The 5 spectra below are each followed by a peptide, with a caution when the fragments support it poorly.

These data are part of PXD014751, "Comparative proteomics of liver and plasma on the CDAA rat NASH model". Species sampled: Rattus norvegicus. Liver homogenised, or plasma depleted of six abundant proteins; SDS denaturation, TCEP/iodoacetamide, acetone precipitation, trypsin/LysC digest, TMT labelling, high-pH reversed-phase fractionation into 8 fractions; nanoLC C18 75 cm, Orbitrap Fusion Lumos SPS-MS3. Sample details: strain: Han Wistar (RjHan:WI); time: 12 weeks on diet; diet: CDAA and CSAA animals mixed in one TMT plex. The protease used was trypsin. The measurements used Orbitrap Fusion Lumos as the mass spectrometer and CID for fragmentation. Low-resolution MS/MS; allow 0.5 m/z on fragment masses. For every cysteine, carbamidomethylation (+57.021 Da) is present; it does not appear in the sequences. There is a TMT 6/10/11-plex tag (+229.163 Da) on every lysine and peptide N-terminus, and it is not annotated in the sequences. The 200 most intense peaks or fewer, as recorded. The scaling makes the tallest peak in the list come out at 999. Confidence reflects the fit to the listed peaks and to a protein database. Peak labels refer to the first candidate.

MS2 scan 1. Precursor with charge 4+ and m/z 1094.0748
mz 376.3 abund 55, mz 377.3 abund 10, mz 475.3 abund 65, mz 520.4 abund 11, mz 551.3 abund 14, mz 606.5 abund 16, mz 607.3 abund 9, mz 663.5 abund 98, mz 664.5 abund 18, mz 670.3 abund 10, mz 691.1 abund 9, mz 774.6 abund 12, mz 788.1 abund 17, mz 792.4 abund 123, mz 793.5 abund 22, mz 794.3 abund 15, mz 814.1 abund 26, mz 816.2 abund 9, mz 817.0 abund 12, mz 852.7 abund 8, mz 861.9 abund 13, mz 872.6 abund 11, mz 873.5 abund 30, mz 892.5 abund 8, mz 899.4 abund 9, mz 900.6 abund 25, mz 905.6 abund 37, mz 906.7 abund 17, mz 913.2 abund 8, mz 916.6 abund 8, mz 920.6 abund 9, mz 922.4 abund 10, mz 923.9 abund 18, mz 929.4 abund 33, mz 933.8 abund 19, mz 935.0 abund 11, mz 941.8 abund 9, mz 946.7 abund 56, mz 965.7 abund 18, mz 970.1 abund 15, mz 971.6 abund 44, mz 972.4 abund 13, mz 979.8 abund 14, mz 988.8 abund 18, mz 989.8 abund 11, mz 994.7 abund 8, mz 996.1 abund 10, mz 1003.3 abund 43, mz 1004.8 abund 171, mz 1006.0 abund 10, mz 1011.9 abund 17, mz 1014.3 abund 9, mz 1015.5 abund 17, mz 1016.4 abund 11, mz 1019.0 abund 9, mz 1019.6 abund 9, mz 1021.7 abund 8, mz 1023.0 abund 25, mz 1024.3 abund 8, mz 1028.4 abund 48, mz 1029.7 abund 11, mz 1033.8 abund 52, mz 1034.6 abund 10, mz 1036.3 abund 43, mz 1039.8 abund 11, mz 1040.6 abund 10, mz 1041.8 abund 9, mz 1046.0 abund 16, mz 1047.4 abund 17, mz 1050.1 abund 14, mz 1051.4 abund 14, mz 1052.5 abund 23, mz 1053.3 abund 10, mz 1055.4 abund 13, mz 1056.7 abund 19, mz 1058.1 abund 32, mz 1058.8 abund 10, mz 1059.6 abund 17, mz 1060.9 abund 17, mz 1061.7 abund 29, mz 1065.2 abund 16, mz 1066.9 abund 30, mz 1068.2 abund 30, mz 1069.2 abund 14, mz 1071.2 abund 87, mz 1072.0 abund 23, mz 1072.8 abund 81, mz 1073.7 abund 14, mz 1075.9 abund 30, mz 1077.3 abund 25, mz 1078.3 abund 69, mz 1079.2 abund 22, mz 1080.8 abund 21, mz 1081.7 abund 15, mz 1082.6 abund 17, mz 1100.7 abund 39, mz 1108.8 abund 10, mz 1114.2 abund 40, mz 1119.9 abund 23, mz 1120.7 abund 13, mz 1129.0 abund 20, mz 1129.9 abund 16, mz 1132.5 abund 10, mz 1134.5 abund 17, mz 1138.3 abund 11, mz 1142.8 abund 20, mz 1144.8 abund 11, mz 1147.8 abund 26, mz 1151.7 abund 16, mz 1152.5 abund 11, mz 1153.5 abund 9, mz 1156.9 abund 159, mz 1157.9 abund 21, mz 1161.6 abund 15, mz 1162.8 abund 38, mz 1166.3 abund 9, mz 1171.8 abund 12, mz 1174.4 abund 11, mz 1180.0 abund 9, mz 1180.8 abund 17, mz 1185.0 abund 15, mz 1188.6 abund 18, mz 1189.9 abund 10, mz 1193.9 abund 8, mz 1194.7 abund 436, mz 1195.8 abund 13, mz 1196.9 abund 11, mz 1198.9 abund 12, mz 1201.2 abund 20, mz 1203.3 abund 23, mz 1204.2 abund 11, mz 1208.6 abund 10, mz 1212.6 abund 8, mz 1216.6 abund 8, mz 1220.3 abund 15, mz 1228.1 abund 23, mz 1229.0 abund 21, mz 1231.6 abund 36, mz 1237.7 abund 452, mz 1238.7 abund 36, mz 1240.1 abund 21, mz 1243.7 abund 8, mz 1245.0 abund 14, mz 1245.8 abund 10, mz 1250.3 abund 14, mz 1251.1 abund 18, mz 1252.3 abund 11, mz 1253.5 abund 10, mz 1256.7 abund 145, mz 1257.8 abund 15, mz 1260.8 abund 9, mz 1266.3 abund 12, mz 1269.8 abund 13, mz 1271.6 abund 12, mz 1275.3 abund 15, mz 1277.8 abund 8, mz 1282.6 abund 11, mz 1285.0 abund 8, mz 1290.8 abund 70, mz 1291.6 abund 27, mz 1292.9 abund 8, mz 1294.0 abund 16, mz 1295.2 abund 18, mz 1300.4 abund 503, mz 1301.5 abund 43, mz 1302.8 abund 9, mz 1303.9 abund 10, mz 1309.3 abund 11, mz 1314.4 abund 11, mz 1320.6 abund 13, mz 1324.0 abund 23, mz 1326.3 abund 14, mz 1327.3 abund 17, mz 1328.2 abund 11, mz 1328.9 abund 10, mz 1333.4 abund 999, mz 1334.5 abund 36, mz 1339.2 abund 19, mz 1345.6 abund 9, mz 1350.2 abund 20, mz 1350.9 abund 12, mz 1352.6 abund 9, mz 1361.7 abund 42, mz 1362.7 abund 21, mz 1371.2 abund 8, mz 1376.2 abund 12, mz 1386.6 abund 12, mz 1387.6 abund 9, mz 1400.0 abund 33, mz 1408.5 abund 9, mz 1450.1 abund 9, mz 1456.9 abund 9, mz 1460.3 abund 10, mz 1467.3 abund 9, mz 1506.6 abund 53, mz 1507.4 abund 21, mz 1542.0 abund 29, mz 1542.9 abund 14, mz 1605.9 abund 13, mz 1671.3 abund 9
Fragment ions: 376.3 [y1 +K], 475.3 [y2 +V], 663.5 [y4 +GM], 792.4 [y5 +E], 905.6 [y6 +I], 1033.8 [y7 +Q], 1162.8 [y8 +E], 1290.8 [y9 +Q], 1361.7 [y10 +A], 1036.3 [b14++], 1100.7 [b15++ +E], 1350.2 [b20++], 1400.0 [b21++ +V], 1004.8 [b23+++ +NV], 1542.0 [b24++ +A], 1071.2 [b25+++ +Q], 1156.9 [b27+++ +EQ], 1194.7 [b28+++ +I], 1237.7 [b29+++ +E], 1256.7 [b30+++ +G], 1300.4 [b31+++ +M], 1333.4 [b32+++ +V], 377.3 [y1 iso1], 664.5 [y4 iso1], 793.5 [y5 iso1], 906.7 [y6 iso1], 1034.6 [y7 iso1], 1362.7 [y10 iso1]
Peptide: VHIEFTEGEDKITLEGPTEDVNVAQEQIEGMVK picked at isotope +1
Probability: 0.98
Elemental formula: C183[13C]12H314N43[15N]3O64S; Monoisotopic mass: 4371.2764 Da; Neutral mass: 4372.270 Da (M+1 peak)

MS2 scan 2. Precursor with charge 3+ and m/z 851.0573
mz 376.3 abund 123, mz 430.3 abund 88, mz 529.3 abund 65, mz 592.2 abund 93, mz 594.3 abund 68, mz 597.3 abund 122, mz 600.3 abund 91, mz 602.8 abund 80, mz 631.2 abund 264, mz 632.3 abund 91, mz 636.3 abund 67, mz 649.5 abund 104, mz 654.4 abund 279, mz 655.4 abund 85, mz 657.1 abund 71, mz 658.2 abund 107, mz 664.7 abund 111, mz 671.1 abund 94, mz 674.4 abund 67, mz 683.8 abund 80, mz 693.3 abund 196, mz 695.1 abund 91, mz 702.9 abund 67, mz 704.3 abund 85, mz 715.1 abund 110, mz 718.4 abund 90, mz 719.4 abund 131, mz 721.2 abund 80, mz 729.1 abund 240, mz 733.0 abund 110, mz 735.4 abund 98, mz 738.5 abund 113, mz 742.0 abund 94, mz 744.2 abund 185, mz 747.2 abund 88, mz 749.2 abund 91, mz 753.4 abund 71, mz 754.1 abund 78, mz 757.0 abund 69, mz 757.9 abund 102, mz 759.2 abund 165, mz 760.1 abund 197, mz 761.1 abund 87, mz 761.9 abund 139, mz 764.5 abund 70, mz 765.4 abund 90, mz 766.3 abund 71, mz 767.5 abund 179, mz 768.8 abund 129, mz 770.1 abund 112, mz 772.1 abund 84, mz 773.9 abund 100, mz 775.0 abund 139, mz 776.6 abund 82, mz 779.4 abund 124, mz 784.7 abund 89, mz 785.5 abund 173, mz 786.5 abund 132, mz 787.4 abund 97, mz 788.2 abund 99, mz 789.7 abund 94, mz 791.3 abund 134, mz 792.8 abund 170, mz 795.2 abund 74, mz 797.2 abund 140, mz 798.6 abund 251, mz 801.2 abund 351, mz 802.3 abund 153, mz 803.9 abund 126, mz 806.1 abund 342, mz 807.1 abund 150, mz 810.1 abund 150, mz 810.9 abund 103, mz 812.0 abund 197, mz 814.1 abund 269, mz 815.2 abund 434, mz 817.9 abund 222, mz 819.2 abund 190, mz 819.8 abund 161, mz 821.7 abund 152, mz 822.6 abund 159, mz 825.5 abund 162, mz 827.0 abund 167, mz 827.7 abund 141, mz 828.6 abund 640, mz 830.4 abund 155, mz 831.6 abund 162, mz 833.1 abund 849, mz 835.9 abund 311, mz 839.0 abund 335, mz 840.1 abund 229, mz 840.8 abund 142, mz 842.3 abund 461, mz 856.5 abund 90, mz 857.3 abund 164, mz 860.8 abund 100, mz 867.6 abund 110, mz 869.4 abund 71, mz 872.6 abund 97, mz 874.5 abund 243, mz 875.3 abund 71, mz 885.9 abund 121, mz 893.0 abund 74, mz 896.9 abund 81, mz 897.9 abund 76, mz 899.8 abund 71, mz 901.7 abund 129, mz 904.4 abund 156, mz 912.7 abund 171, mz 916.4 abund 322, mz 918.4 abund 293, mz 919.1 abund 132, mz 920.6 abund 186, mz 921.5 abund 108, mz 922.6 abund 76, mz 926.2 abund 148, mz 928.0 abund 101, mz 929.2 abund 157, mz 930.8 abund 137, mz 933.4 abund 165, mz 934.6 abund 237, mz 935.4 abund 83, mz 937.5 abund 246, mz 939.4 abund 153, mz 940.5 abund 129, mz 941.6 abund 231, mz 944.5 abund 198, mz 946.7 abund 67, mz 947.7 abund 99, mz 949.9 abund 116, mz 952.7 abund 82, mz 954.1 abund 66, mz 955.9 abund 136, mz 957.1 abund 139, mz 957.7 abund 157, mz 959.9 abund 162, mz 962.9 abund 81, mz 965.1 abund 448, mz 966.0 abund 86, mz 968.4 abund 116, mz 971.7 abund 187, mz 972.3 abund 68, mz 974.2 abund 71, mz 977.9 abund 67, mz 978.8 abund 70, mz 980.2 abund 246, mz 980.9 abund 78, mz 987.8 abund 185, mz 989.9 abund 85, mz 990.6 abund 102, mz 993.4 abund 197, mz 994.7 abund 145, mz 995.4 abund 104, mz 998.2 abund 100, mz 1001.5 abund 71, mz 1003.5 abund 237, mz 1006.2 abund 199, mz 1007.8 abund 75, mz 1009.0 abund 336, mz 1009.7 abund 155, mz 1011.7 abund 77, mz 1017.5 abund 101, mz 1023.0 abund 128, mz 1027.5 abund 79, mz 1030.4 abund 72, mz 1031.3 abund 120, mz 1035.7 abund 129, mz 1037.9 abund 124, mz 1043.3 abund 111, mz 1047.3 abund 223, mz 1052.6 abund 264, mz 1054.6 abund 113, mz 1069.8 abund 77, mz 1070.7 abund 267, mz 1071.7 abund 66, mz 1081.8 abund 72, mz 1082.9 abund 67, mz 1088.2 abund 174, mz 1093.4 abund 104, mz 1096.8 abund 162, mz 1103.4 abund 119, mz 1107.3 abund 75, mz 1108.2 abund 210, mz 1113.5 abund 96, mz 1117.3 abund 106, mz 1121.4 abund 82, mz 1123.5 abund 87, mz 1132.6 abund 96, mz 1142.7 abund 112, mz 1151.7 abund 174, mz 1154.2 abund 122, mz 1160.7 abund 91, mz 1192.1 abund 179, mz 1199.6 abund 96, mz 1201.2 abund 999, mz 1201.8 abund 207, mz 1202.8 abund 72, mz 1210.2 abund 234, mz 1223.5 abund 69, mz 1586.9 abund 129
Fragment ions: 592.2 [y6], 965.1 [y9 +DEE], 1223.5 [y11 +EE], 529.3 [b3 +SIV], 828.6 [b6 +EGI], 941.6 [b7 +I], 1070.7 [b8 +E], 1199.6 [b9 +E], 1586.9 [b12 +EEE], 916.4 [b14++ +DE], 1009.0 [b16++ +EG], 1117.3 [b18++ +SE], 1160.7 [b19++ +S], 1210.2 [b20++ +V], 1201.2 [b20-H2O++], 430.3 [b2 or y4-H2O], 966.0 [y9 iso1], 1071.7 [b8 iso1]
Peptide: SIVEGIIEEEEEDEEGSESVN
Probability: 0.55
Neutral mass: 2550.150 Da

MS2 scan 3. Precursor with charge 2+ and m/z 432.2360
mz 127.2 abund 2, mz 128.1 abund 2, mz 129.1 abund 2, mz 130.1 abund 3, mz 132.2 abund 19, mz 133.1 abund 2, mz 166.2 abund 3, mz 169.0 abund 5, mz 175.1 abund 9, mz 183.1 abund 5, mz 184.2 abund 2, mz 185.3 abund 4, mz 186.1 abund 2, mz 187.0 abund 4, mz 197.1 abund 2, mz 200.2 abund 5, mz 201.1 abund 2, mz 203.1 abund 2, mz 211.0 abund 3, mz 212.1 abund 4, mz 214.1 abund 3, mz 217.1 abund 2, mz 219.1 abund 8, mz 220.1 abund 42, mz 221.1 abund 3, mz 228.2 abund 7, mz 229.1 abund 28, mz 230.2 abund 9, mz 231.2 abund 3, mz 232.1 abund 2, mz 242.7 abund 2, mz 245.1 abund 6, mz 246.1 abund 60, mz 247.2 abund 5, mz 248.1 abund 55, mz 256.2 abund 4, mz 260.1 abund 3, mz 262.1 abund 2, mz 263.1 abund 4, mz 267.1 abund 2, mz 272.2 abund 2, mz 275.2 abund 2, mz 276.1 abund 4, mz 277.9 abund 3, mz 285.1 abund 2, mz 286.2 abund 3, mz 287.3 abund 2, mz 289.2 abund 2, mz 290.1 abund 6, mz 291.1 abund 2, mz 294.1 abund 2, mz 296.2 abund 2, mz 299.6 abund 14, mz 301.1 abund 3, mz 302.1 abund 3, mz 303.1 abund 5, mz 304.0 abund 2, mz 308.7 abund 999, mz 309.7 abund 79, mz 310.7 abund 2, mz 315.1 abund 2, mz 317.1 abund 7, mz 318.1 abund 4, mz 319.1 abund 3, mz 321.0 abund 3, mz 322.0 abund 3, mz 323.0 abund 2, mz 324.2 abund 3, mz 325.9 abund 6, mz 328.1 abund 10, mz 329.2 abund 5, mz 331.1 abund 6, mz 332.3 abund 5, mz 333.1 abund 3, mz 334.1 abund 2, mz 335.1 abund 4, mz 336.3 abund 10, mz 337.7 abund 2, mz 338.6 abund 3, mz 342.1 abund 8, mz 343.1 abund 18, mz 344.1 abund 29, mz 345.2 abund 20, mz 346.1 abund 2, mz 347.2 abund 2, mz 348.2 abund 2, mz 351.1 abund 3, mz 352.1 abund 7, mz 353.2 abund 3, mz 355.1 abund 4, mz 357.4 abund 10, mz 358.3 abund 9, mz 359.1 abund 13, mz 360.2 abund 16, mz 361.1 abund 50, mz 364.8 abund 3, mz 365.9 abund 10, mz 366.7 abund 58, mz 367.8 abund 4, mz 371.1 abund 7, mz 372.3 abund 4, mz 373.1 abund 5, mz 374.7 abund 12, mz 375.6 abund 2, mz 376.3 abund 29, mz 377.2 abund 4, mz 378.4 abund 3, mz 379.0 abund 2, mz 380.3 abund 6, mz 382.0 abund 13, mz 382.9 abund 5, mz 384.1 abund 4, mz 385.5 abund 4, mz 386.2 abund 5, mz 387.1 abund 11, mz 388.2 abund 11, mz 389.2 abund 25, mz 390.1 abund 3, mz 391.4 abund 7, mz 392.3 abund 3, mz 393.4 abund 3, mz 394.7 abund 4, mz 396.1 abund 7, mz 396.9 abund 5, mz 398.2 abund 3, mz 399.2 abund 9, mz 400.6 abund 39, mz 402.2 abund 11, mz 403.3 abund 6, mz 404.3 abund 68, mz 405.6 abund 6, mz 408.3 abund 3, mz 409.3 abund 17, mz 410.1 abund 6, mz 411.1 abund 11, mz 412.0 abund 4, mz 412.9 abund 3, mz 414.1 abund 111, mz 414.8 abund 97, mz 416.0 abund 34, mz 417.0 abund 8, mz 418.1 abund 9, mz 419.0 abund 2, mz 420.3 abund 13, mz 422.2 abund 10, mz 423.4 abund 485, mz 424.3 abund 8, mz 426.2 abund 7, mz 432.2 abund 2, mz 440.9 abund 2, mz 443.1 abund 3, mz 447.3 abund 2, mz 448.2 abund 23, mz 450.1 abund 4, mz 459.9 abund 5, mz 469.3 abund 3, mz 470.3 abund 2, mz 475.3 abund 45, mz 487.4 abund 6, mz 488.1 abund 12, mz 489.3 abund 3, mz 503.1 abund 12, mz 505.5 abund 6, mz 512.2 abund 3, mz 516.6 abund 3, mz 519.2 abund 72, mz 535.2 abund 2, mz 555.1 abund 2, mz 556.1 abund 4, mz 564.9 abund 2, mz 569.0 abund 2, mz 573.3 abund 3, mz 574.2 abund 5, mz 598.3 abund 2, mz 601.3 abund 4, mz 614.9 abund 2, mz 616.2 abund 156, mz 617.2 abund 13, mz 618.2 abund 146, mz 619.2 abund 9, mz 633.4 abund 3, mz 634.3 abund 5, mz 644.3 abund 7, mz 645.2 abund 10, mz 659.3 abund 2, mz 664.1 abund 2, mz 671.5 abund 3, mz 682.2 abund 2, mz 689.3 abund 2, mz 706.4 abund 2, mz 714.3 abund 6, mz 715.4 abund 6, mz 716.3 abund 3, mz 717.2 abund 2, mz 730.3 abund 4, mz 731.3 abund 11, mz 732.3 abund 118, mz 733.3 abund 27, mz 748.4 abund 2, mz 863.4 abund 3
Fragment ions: 361.1 [y4], 448.2 [y5 +S], 519.2 [y6 +A], 475.3 [a3], 423.4 [parent-H2O++]
Peptide: DASAALS
Probability: 0.45
Neutral mass: 862.457 Da

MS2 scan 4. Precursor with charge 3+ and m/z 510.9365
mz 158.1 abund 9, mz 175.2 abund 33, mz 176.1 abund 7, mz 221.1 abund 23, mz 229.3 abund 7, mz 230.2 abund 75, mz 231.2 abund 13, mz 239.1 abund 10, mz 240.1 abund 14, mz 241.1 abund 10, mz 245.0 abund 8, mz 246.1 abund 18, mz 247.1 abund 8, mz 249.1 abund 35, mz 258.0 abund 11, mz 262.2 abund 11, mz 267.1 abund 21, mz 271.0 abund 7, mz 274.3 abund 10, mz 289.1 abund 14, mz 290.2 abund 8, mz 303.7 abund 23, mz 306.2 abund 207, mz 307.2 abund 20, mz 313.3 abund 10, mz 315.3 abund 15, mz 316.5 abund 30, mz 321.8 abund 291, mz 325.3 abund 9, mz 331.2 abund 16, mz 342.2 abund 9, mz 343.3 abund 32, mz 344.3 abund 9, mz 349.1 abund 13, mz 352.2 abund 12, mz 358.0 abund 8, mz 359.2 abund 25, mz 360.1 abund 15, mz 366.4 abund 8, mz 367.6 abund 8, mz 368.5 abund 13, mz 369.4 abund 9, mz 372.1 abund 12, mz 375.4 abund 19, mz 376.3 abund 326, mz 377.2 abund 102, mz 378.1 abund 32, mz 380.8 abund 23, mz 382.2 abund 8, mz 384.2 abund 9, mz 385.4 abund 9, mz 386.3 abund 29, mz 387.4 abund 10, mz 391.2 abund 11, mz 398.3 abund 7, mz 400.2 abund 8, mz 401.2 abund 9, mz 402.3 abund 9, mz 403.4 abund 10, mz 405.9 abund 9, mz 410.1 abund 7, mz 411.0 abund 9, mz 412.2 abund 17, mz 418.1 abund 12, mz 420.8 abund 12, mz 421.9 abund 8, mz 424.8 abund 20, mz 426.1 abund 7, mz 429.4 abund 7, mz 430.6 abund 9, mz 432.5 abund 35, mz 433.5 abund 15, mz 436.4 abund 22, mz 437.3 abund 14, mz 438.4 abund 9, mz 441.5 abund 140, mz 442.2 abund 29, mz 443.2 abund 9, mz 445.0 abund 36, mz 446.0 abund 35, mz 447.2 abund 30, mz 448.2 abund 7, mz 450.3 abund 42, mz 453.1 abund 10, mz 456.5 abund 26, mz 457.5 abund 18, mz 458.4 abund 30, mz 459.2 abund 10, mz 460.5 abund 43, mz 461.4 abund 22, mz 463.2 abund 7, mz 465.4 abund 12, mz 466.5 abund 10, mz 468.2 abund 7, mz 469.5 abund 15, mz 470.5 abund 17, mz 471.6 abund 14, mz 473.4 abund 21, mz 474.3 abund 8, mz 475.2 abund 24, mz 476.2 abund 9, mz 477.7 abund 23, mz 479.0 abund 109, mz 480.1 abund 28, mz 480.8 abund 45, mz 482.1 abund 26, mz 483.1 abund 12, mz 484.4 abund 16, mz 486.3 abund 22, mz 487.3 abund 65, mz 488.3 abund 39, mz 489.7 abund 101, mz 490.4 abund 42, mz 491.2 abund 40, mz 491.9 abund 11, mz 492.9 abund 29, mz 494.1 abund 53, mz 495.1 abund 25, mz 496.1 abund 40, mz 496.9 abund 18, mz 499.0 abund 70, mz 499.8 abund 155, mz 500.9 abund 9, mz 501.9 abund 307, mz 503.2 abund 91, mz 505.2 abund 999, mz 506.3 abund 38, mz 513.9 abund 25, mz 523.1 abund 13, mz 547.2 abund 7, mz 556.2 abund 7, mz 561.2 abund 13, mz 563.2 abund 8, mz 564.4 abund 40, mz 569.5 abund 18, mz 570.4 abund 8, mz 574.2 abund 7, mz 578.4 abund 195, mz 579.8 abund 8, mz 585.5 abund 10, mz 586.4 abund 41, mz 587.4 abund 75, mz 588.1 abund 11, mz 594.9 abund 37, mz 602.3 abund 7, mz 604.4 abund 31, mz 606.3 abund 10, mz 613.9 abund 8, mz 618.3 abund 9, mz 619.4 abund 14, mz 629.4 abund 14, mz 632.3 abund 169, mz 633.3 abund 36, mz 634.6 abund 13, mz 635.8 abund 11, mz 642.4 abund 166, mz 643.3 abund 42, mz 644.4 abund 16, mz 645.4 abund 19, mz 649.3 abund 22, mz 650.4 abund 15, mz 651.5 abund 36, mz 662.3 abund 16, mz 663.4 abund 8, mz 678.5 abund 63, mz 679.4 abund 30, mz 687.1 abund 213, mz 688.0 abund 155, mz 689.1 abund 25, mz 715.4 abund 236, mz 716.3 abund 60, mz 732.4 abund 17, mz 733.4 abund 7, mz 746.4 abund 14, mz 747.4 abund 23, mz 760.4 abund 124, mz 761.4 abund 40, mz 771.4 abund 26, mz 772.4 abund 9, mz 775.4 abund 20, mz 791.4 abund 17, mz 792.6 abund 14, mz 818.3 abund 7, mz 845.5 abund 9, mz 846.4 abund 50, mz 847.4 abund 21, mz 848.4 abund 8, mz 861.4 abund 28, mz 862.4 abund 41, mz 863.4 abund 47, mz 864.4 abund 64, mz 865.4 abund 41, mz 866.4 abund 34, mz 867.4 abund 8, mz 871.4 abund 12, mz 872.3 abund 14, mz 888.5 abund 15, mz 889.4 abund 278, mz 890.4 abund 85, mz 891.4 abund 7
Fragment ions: 376.3 [y1 +K], 642.4 [y3 +HE], 321.8 [y3++], 771.4 [y4 +E], 343.3 [b1 +I], 503.2 [b2 +C], 632.3 [b3 +E], 760.4 [b4 +Q], 889.4 [b5 +E], 578.4 [b7++ +HE], 475.2 [a2], 604.4 [a3], 377.2 [y1 iso1], 633.3 [b3 iso1], 643.3 [y3 iso1], 761.4 [b4 iso1], 772.4 [y4 iso1], 890.4 [b5 iso1]
Peptide: ICEQEHEK
Probability: 0.99
Elemental formula: C59[13C]8H109N15[15N]2O21S; Monoisotopic mass: 1529.7914 Da; Neutral mass: 1529.788 Da

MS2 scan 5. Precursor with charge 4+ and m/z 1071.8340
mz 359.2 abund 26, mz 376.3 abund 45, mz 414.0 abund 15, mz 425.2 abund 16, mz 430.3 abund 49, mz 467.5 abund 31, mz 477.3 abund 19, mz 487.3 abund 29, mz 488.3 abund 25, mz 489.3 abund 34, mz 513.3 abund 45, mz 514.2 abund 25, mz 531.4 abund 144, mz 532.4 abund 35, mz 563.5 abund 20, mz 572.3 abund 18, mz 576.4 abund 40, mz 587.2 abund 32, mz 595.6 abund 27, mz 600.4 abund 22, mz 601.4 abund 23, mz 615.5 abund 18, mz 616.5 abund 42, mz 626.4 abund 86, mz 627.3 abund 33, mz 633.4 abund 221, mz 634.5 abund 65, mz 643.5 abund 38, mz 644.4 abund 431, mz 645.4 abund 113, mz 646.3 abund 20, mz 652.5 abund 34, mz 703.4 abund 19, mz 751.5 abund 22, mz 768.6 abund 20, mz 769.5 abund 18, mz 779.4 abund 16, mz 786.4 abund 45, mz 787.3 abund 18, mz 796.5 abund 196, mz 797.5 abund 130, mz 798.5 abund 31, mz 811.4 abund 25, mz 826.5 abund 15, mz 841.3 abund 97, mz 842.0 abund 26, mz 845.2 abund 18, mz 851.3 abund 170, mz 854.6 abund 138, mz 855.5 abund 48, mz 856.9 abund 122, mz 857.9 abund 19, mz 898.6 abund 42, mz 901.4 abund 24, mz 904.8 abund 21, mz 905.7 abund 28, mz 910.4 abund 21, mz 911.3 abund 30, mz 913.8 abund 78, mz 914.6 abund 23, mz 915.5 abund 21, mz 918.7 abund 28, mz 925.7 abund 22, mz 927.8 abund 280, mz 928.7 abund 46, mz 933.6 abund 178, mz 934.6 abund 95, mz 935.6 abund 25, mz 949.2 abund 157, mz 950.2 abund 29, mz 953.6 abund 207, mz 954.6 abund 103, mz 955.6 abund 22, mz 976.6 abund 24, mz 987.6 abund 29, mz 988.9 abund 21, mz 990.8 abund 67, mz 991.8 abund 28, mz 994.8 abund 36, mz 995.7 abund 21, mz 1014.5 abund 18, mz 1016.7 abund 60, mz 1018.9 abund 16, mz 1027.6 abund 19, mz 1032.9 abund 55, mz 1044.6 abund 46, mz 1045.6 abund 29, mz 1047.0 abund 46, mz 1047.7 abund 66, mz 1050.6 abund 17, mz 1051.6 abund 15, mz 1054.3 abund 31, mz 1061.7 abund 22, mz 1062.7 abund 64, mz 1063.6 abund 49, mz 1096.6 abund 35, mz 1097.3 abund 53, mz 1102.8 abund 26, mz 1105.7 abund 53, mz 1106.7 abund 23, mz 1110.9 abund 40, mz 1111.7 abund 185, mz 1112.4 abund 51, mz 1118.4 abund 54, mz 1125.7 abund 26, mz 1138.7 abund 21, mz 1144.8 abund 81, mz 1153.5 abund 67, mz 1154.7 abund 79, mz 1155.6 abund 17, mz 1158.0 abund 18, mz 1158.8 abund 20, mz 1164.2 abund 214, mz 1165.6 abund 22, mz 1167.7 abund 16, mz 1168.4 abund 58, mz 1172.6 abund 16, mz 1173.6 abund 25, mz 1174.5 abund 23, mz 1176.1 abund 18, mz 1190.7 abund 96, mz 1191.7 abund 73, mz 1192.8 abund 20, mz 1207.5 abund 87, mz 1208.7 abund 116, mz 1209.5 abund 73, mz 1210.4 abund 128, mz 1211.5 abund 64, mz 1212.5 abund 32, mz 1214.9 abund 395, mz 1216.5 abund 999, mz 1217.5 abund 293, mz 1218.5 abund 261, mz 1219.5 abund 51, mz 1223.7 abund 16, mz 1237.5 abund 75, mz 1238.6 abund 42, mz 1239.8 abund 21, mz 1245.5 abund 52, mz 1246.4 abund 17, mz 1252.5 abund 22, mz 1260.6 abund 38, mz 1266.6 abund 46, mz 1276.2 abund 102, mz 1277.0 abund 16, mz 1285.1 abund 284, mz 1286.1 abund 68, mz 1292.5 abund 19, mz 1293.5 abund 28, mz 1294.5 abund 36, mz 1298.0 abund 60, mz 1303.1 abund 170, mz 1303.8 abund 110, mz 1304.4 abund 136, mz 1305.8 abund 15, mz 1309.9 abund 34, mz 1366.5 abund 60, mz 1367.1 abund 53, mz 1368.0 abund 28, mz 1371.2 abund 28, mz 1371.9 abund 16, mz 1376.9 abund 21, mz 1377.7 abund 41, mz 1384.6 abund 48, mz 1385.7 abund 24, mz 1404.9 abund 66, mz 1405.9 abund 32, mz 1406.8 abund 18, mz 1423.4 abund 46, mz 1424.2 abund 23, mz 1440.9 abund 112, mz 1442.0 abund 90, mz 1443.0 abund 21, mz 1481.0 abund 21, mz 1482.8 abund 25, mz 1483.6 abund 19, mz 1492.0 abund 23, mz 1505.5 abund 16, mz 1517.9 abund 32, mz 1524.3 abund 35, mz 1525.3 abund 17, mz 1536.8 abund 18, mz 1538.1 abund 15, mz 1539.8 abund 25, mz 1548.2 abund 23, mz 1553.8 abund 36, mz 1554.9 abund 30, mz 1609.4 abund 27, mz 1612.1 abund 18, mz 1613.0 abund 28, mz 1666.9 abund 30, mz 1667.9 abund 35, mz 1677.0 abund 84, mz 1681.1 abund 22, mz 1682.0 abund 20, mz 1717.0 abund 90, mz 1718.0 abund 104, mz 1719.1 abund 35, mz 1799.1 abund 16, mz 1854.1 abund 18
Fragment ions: 376.3 [y1 +K], 489.3 [y2 +L], 576.4 [y3 +S], 633.4 [y4 +G], 796.5 [y5 +Y], 933.6 [y6 +H], 1062.7 [y7 +E], 1190.7 [y8 +Q], 1303.8 [y9 +L], 1404.9 [y10 +T], 1517.9 [y11 +L], 841.3 [y12++ +Y], 1216.5 [y19++], 1285.1 [y20++ +H], 856.9 [y20+++], 949.2 [y22+++ +LY], 430.3 [b2 +EA], 531.4 [b3 +T], 644.4 [b4 +I], 854.6 [b6 +PI], 953.6 [b7 +V], 1125.7 [b9 +N[Deamidated]G], 1717.0 [b14], 927.8 [b15++ +H], 1303.1 [b22++], 1044.6 [y7-H2O], 513.3 [b3-H2O], 626.4 [b4-H2O], 1440.9 [b12 or b24++], 532.4 [b3 iso1], 627.3 [b4-H2O iso1], 634.5 [y4 iso1], 645.4 [b4 iso1], 797.5 [y5 iso1], 855.5 [b6 iso1], 934.6 [y6 iso1], 954.6 [b7 iso1], 1063.6 [y7 iso1], 1191.7 [y8 iso1], 1405.9 [y10 iso1], 1718.0 [b14 iso1]
Peptide: EATIPIVN[Deamidated]GLSDLYHPIQILADYLTLQEHYGSLK
Probability: 0.95
Elemental formula: C192[13C]8H313N43[15N]2O58; Monoisotopic mass: 4283.3135 Da; Neutral mass: 4283.307 Da